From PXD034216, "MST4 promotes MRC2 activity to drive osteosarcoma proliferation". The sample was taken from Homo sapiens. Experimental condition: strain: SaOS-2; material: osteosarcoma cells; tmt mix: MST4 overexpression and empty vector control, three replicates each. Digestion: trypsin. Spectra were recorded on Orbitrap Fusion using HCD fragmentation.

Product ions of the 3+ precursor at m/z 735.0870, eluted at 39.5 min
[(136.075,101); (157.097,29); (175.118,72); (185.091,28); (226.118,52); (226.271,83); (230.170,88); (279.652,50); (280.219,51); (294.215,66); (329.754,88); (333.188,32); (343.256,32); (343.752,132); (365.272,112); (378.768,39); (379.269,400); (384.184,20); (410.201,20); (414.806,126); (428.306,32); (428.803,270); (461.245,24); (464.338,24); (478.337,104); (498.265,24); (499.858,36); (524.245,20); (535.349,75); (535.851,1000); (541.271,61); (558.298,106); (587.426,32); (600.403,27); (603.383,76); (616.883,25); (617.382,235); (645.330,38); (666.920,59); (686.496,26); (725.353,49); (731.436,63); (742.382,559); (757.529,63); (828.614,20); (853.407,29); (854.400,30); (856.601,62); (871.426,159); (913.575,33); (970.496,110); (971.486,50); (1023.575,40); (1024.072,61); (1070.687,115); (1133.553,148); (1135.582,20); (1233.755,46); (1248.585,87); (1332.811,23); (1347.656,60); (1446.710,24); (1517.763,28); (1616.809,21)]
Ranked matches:
#1 [+229.1629]-K[+229.1629]VAVVDYVEPSPQGTR (confidence 0.99)
Formula: C93[13C]8H165N23[15N]2O29
Calculated mass: 2202.2414 Da
Error: -1.0 ppm
Share of listed intensity explained: 81%
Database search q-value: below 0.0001
Taxon: Homo sapiens
Interpreted peaks:
m/z 535.851: b6++
m/z 742.382: y7+
m/z 379.269: b3++
m/z 428.803: b4++
m/z 617.382: b7++
m/z 871.426: y8+
m/z 1133.553: y10+
m/z 343.752: b2++
m/z 1070.687: b6+
m/z 970.496: y9+
m/z 558.298: y5+
m/z 478.337: b5++
m/z 136.075: imm(Y)
m/z 230.170: cleaved tag
m/z 1248.585: y11+
m/z 175.118: y1+
m/z 294.215: b1++
m/z 731.436: b9++
m/z 757.529: b3+
m/z 856.601: b4+
m/z 541.271: y5-NH3+
m/z 1347.656: y12+
m/z 666.920: b8++
m/z 226.118: int(PQ)
m/z 279.652: y5++
m/z 725.353: y7-NH3+
m/z 1233.755: b7+
m/z 645.330: y6+
m/z 587.426: b1+
m/z 333.188: y3+
m/z 854.400: y8-NH3+
m/z 853.407: y8-H2O+
m/z 157.097: int(PS-CO)
m/z 1517.763: y14+
m/z 185.091: int(PS)
m/z 686.496: b2+
m/z 461.245: y4+
m/z 1446.710: y13+
m/z 1332.811: b8+
m/z 1616.809: y15+
m/z 410.201: int(PSPQ)
m/z 384.184: int(PQGT)